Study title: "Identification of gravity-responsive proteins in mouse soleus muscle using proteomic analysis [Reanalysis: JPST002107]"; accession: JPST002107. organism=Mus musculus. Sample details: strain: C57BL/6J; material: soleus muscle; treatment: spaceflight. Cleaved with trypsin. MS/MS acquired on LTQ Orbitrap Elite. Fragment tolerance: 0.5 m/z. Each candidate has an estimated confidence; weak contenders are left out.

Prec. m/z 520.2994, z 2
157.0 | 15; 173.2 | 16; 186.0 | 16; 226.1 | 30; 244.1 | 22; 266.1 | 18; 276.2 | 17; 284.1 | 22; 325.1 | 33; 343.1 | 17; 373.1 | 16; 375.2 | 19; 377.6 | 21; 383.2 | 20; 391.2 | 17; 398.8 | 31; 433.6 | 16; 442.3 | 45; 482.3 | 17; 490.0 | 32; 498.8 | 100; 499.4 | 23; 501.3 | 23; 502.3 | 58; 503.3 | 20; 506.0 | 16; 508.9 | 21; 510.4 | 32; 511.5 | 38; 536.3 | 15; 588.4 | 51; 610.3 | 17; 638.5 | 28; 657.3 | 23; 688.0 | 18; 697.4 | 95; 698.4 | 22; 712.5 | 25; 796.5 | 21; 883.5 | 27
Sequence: [Carbamyl]-LSVSQVVHK (confidence 80%); else something unlisted (confidence 20%)
Peak identities:
mz,ion
157.0,b1+
226.1,b2-H2O+
244.1,b2+
266.1,y2-H2O+
284.1,y2+
325.1,b3-H2O+
343.1,b3+
383.2,y3+
398.8,y7++
442.3,y8++
482.3,y4+
511.5,precursor-H2O++
610.3,y5+
657.3,b6+
697.4,y6+
698.4,y6+ isotope
796.5,y7+
883.5,y8+